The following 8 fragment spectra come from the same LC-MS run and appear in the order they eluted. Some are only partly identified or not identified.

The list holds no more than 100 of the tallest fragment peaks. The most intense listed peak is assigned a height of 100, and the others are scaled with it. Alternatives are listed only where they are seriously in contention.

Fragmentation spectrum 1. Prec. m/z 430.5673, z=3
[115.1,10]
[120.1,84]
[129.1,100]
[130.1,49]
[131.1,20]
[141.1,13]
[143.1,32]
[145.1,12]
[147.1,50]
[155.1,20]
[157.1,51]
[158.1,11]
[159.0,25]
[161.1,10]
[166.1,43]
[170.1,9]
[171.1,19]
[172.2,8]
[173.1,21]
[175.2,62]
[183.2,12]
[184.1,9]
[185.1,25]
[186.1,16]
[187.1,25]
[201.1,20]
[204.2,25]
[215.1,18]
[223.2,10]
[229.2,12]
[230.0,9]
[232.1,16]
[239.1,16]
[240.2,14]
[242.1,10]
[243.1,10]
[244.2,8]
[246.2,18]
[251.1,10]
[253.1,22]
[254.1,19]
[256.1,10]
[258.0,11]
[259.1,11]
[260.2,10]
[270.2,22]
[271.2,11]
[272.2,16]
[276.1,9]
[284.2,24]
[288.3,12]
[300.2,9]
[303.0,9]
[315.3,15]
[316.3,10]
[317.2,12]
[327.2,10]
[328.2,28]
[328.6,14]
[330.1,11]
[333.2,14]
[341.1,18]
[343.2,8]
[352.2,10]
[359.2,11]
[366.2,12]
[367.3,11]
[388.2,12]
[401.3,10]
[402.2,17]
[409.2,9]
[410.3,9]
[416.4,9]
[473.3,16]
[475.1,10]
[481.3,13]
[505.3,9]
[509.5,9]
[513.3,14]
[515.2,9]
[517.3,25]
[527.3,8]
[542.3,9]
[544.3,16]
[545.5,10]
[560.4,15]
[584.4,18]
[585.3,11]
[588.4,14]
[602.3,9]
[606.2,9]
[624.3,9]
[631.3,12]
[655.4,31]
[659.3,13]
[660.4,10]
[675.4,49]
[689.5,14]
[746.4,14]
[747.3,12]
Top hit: AC[Carbamidomethyl]GAIAALSSQLK - favoured
Peak identities:
129.1 y1-18
147.1 y1
232.1 b2
388.2 y3
409.2 y8^2
473.3 b5
475.1 y4
675.4 y6
746.4 y7

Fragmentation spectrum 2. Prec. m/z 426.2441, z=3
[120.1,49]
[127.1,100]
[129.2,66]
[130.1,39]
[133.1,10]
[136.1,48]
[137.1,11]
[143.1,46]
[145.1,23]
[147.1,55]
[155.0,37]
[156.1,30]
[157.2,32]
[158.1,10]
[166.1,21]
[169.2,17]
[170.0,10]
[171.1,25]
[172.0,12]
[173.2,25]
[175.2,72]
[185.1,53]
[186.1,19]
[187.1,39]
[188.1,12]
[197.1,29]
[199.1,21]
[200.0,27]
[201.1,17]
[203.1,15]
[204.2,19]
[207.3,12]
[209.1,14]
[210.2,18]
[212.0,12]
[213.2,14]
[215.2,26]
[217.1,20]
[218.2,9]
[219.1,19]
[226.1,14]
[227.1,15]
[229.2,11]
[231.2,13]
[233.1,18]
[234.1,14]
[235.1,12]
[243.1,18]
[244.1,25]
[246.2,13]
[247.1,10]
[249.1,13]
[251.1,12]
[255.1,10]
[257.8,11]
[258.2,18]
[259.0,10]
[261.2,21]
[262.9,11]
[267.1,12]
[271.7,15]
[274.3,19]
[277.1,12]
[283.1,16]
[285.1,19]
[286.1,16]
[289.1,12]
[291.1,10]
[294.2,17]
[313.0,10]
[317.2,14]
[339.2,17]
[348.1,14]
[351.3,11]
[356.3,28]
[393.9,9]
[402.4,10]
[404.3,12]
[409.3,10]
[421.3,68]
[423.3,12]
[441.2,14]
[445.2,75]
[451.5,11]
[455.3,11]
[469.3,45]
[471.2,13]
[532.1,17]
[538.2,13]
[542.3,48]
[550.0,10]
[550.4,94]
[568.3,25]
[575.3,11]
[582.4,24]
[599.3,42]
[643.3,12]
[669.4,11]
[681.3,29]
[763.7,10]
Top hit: not identified

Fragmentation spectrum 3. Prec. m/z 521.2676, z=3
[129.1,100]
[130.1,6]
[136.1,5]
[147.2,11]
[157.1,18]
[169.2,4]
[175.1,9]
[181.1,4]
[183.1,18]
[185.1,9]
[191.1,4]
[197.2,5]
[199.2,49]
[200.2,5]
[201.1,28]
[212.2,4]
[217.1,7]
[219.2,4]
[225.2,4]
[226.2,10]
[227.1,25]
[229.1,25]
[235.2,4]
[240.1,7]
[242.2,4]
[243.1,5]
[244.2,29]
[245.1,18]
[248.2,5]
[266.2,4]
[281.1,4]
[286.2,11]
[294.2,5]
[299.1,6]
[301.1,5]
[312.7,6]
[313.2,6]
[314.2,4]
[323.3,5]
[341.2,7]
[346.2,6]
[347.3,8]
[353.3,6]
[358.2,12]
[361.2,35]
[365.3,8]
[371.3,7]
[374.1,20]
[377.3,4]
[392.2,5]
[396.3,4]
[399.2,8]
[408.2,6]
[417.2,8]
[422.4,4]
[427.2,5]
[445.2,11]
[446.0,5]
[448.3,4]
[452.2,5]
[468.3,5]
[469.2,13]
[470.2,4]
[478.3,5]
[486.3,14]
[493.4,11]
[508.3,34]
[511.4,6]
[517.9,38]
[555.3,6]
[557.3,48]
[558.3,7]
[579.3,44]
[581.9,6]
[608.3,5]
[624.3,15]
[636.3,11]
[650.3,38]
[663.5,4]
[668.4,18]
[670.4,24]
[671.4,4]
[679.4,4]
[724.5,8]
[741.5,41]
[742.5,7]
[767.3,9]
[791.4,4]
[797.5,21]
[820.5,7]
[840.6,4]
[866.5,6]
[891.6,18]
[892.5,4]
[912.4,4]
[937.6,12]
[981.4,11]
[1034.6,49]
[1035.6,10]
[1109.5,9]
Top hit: not identified

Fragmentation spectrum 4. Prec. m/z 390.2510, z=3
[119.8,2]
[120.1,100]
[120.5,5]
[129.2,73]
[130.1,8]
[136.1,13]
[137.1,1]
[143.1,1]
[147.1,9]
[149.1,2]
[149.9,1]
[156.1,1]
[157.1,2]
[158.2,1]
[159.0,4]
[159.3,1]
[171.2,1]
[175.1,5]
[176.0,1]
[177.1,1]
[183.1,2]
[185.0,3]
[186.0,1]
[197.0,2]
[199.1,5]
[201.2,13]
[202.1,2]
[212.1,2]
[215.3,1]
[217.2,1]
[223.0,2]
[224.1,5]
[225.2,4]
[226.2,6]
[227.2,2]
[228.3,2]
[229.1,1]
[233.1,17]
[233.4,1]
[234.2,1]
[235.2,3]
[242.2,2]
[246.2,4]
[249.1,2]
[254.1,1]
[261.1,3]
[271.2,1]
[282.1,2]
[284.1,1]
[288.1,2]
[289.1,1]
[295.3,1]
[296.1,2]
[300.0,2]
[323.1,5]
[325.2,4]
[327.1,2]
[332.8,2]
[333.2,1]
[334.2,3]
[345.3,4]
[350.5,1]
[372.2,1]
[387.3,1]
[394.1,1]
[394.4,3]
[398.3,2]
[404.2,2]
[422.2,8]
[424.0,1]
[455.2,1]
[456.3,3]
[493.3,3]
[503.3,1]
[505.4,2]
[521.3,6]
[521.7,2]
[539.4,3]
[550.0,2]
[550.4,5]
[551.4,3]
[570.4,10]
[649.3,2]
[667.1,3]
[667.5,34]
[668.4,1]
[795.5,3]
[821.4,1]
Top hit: FLIKPPQVVK - probable
Monoisotopic mass: 1167.7380 Da; Bond coverage: 6 of 9; Protein: Translation initiation factor IF2/IF5 domain-containing protein (AB1Y20_003655, A0AB34J7V1); Protein positions: 232-241; Residues whose order the peaks leave open: F1-I3, P6-Q7
Peak identities:
120.1 immonium F
129.2 y1-18
147.1 y1
246.2 y2
334.2 y6^2
345.3 y3
570.4 y5
667.5 y6
668.4 y6 13C
795.5 y7

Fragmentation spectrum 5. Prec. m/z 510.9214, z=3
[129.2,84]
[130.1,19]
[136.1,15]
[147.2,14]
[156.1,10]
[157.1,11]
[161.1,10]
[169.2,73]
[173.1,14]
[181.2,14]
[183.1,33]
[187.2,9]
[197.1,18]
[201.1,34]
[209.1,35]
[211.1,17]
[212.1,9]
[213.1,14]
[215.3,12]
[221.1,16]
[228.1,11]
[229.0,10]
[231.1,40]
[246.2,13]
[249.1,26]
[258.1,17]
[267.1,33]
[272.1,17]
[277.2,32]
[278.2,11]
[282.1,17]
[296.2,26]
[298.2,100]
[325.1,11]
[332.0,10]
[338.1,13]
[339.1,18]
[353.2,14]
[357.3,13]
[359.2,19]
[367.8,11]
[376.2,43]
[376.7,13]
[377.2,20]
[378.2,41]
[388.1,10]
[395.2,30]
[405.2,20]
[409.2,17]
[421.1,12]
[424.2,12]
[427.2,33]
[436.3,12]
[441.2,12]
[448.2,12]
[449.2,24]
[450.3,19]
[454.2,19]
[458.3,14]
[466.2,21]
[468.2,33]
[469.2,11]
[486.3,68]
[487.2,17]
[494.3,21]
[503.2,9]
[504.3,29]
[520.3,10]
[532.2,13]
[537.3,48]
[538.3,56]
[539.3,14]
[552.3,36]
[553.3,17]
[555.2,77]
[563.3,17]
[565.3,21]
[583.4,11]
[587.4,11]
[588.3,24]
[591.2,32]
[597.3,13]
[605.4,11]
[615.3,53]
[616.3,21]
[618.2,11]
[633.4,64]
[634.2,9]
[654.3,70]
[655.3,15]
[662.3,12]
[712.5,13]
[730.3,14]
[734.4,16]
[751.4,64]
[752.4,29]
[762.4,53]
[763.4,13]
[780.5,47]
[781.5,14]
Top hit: EVKFEFPVQEHAA - secure
Monoisotopic mass: 1529.7514 Da; Bond coverage: 10 of 12; Protein: 40S ribosomal protein S7 (AB1Y20_011119, A0AB34ILN5); Protein positions: 182-194; Residues whose order the peaks leave open: V2-K3
Peak identities:
161.1 y2
201.1 a2
211.1 b2-18
298.2 y3
357.3 b3
376.2 y7^2
427.2 y4
468.2 y12^3
486.3 b4-18
487.2 b4-18 13C
504.3 b4
555.2 y5
615.3 b5-18
633.4 b5
634.2 b5 13C
654.3 y6
655.3 y6 13C
751.4 y7
752.4 y7 13C
780.5 b6
781.5 b6 13C

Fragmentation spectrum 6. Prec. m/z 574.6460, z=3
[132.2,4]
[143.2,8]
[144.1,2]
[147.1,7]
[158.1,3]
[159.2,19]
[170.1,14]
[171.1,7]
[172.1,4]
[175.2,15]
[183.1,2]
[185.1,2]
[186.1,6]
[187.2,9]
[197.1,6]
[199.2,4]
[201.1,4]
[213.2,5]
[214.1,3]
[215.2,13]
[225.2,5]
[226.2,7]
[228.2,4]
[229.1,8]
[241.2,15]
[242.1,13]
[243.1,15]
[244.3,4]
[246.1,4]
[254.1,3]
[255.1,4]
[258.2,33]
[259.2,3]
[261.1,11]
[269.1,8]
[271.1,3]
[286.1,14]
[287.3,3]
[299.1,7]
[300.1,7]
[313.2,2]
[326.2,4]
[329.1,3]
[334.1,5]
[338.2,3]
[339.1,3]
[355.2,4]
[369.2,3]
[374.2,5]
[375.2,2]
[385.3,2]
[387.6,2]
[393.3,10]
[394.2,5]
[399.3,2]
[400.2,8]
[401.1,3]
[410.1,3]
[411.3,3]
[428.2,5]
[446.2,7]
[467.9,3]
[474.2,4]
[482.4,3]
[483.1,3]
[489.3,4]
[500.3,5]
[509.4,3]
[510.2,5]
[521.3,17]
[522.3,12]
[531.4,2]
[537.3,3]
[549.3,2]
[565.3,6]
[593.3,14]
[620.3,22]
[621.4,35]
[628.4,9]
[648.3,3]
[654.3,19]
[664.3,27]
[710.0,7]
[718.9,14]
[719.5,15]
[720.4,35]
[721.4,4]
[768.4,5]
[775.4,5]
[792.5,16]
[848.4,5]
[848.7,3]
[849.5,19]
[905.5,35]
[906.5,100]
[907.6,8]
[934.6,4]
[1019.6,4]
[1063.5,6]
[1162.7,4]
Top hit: no peptide assigned

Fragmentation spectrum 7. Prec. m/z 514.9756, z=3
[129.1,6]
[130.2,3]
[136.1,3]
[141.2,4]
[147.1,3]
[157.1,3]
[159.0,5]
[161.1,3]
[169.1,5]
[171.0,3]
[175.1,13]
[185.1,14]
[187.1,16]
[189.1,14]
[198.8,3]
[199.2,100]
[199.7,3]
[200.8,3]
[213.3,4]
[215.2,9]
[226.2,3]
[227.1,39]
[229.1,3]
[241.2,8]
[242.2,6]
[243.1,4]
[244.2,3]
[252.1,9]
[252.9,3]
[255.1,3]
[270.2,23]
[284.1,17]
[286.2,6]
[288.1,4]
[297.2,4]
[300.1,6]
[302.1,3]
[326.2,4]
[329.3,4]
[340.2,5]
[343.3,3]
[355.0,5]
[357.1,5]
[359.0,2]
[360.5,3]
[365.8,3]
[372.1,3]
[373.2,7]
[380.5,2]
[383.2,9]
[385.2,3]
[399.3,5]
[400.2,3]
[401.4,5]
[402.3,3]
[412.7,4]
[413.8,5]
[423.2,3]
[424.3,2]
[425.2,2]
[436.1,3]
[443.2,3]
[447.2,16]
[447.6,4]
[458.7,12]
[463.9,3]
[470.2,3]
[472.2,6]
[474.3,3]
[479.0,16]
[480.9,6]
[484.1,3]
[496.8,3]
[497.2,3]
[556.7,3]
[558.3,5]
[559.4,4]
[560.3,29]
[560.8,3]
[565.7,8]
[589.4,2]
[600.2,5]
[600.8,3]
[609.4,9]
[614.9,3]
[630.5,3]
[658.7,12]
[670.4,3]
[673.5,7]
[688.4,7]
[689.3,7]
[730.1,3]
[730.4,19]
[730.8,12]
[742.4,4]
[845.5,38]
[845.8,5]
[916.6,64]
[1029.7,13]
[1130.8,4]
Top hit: no reliable match

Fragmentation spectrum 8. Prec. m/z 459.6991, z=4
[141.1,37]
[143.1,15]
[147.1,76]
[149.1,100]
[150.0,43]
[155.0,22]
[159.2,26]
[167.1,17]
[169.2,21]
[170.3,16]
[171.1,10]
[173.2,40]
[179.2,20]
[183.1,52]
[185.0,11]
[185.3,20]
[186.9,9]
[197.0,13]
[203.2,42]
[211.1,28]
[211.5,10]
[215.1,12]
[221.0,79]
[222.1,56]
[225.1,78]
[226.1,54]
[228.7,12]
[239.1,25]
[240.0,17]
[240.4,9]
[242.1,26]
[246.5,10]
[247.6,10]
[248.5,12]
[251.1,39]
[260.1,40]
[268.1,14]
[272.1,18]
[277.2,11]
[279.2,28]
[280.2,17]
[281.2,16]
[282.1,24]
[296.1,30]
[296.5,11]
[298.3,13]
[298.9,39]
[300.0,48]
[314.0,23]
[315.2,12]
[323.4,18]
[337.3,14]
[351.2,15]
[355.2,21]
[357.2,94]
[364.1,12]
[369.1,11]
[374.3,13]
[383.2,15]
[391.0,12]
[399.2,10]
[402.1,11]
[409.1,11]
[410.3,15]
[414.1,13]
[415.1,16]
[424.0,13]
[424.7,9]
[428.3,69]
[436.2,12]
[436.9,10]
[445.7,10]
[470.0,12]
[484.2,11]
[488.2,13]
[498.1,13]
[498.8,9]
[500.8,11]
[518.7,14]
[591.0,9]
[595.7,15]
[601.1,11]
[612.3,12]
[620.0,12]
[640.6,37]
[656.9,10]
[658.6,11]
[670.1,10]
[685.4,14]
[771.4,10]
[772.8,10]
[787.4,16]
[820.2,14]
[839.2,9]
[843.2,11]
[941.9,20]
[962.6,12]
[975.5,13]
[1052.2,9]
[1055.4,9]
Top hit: unidentified

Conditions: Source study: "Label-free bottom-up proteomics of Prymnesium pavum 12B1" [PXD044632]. The biological material was derived from Prymnesium parvum. Conditions of this sample: strain: 12B1; material: lyophilized cell pellet; extract: tryptic peptides (urea/SDS lysate). The enzyme used for digestion was trypsin. The mass spectrometer used was Orbitrap Fusion, with HCD as the fragmentation method. Fragment m/z values are accurate only to about 0.5.